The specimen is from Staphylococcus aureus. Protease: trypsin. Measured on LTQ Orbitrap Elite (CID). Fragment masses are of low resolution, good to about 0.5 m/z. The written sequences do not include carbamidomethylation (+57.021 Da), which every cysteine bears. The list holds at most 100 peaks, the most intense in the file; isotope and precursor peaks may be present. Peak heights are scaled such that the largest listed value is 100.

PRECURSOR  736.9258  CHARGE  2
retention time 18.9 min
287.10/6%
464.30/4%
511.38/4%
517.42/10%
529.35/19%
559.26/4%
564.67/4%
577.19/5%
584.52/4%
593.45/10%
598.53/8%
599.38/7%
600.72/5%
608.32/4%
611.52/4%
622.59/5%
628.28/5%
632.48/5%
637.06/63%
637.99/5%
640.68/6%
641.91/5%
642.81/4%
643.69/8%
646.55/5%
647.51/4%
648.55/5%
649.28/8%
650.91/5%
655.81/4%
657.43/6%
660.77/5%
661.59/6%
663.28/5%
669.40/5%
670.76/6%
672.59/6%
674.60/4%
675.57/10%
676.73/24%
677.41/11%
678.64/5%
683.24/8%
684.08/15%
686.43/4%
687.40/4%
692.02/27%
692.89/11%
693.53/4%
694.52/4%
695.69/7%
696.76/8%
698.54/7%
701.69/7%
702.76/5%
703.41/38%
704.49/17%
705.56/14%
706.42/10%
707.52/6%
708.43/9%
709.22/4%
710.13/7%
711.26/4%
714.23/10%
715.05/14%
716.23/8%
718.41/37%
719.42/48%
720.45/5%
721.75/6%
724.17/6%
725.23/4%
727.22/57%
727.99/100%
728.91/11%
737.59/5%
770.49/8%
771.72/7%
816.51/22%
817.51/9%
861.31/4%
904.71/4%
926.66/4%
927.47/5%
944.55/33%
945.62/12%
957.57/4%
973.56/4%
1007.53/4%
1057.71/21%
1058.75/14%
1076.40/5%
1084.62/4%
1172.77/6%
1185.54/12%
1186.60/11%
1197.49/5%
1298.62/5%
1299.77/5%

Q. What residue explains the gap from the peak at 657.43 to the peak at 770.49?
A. Subtraction gives 113.06, which matches the residue mass of leucine or isoleucine (L/I) (113.08).

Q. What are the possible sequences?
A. AESKIQIGEKLTR (confident)

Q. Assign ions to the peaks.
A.
mz,ion
511.38,b5-18
517.42,y4
529.35,b5
593.45,y10^2+
637.06,y11^2+
657.43,b6
686.43,y6-17
703.41,y6
704.49,y6 M+1
727.99,precursor-18^2+
770.49,b7
816.51,y7
817.51,y7 M+1
944.55,y8
945.62,y8 M+1
1057.71,y9
1058.75,y9 M+1
1084.62,b10